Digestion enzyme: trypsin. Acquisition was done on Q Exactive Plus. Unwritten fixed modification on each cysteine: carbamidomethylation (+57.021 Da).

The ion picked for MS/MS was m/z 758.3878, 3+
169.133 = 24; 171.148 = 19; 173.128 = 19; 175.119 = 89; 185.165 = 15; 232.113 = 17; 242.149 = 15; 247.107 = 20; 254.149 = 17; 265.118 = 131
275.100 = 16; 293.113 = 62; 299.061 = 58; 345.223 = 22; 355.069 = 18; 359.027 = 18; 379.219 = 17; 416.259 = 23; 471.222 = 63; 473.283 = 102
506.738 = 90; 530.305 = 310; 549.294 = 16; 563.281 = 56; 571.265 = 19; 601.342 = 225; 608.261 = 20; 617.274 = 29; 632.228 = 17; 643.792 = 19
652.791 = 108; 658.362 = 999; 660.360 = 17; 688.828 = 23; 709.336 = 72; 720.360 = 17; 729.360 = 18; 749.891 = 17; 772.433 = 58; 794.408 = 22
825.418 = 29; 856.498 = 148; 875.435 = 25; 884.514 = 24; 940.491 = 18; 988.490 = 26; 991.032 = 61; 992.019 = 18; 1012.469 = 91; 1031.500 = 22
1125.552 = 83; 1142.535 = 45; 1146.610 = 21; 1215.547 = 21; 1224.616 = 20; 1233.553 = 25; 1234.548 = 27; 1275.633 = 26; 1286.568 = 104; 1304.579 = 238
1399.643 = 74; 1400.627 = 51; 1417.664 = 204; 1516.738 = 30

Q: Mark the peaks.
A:
mz,ion
175.12,y1
345.22,y3
416.26,y4
473.28,y5
530.31,y6
601.34,y7
658.36,y8
379.22,y9²⁺
856.50,y10
991.03,y20²⁺
293.11,b2
1233.55,b10
617.27,b10²⁺
1304.58,b11
652.79,b11²⁺
1417.66,b12
709.34,b12²⁺
1516.74,b13
275.10,b2-H2O
471.22,b4-H2O
1286.57,b11-H2O
643.79,b11-H2O²⁺
1399.64,b12-H2O
265.12,a2
242.15,AGL internal
1234.55,b10 isotope

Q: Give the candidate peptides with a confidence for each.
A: EYPVIDHTYDALVVGAGGAGLR
Match confidence: secure, 99%

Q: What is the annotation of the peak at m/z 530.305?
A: m/z 530.305 represents y6, namely the last 6 residues (GGAGLR), charge 1+.